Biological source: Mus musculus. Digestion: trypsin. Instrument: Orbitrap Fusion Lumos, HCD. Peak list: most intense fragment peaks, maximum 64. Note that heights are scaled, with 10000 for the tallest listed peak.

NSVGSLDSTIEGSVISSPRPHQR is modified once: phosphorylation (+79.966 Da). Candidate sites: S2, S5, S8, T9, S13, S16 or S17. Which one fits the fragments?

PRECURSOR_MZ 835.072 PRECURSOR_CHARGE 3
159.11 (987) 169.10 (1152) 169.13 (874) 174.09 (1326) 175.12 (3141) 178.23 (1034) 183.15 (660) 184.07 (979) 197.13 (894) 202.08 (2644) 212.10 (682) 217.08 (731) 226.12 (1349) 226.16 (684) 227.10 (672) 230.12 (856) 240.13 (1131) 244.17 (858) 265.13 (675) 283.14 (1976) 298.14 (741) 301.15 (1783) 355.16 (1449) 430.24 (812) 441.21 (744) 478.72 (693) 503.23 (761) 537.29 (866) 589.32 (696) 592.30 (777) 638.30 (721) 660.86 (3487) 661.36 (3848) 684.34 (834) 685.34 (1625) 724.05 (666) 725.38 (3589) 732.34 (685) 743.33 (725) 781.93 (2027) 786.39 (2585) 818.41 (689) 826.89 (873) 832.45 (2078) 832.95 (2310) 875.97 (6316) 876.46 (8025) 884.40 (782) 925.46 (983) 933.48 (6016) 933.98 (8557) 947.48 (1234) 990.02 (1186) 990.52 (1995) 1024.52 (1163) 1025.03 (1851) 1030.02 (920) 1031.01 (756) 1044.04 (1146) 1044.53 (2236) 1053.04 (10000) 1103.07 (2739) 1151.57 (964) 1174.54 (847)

Assigned site S5: NSVGS(+79.97)LDSTIEGSVISSPRPHQR. S5, not S2, is consistent with b2 at 202.08, b3 at 301.15 and y21^2+ at 1151.57. The fragment evidence, y16^2+ at 875.97, y17^2+ at 933.48 and y18^2+ at 990.02, agrees with S5 but not with S8. Checked against y15^2+ at 832.45, y16^2+ at 875.97 and y17^2+ at 933.48: S5 fits, no fit for T9.

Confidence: 0.99
Fragment matches: a2 at 174.09, y1 at 175.12, b2-18 at 184.07, b2 at 202.08, b3-18 at 283.14, b3 at 301.15, y7-18^2+ at 430.24, y4 at 537.29, y12^2+ at 660.86, y12^2+ 13C at 661.36, y13^2+ at 725.38, y14^2+ at 781.93, y15^2+ at 832.45, y15^2+ 13C at 832.95, y16^2+ at 875.97, y16^2+ 13C at 876.46, y17^2+ at 933.48, y17^2+ 13C at 933.98, y8-17 at 947.48, y18^2+ at 990.02, y18^2+ 13C at 990.52, y20-98^2+ at 1053.04, y21^2+ at 1151.57